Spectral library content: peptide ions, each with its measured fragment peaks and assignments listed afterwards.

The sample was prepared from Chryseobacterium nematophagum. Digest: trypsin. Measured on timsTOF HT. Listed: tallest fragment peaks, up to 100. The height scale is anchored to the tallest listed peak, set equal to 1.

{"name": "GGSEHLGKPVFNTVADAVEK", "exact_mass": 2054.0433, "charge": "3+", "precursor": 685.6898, "peak_list": [[468.184, 0.011, "b5"], [581.270, 0.019, "b6"], [632.325, 0.025, "y6"], [731.393, 0.022, "y7"], [766.382, 0.011, "b8"], [832.441, 0.018, "y8"], [946.484, 0.020, "y9"], [1093.551, 0.011, "y10"], [1109.578, 0.014, "b11"], [1206.592, 0.012, "b12-NH3"], [1289.678, 0.018, "y12"], [1306.659, 0.011, "b13-H2O"], [1324.672, 0.016, "b13"], [1423.739, 0.013, "b14"], [1474.796, 0.020, "y14"], [1587.874, 0.014, "y15"], [1609.801, 0.022, "b16"], [1680.840, 0.019, "b17"], [1724.933, 0.029, "y16"], [2019.025, 0.014], [2037.042, 0.054], [2055.059, 1.000, "parent"], [2055.158, 0.018]]}
How sure: confident, 99%

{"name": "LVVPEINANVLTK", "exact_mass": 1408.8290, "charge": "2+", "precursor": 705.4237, "peak_list": [[232.119, 0.013], [248.169, 0.015], [249.157, 0.043], [258.144, 0.036], [258.149, 0.015], [260.196, 0.022], [277.155, 0.024], [285.199, 0.027], [285.207, 0.014], [286.142, 0.030], [328.199, 0.012], [334.175, 0.129], [355.161, 0.067], [361.238, 0.021, "y3"], [373.171, 0.049], [373.286, 0.012], [399.191, 0.030], [407.219, 0.014], [407.727, 0.012], [419.265, 0.159], [430.306, 0.111], [434.235, 0.039], [447.262, 0.154], [455.231, 0.020], [464.268, 0.021], [468.248, 0.065], [476.245, 0.014], [486.246, 0.016], [509.665, 0.016], [520.801, 0.017], [525.266, 0.042], [532.348, 0.080], [541.316, 0.031], [541.804, 0.016], [543.392, 0.031], [547.322, 0.056], [549.812, 0.331, "y10(2+)"], [549.824, 0.045], [560.342, 0.081], [560.356, 0.012], [574.351, 0.036, "y5"], [575.366, 0.013], [582.315, 0.013], [594.284, 0.021], [596.315, 0.014], [599.348, 0.045, "y11(2+)"], [599.353, 0.073], [612.326, 0.019], [620.358, 0.021], [621.350, 0.015], [621.363, 0.027], [622.290, 0.016], [625.338, 0.013], [640.308, 0.039], [640.319, 0.015], [645.388, 0.023, "y6"], [645.399, 0.028], [646.312, 0.013], [648.965, 0.017], [669.372, 0.016], [669.859, 0.013], [671.412, 0.026], [676.363, 0.119], [688.370, 0.016], [688.429, 0.019], [697.879, 0.023], [722.355, 0.015], [723.380, 0.012], [736.400, 0.036], [738.379, 0.095], [738.397, 0.016], [759.435, 0.143, "y7"], [761.348, 0.021], [783.419, 0.012], [813.400, 0.026], [813.421, 0.295], [836.435, 0.015], [838.459, 0.026], [851.457, 0.017], [852.473, 0.027], [866.444, 0.017], [872.499, 0.038], [872.520, 0.198, "y8"], [926.510, 0.034], [927.497, 0.029], [952.525, 0.025], [952.594, 0.014], [985.537, 0.020], [1001.555, 0.034], [1001.563, 0.080, "y9"], [1039.587, 0.048], [1081.597, 0.016, "y10-NH3"], [1098.612, 0.518, "y10"], [1098.619, 0.720], [1099.619, 1.000], [1126.623, 0.239], [1198.686, 0.284], [1410.822, 0.033], [1411.758, 0.977], [1413.761, 0.211]]}
How sure: confident, 99%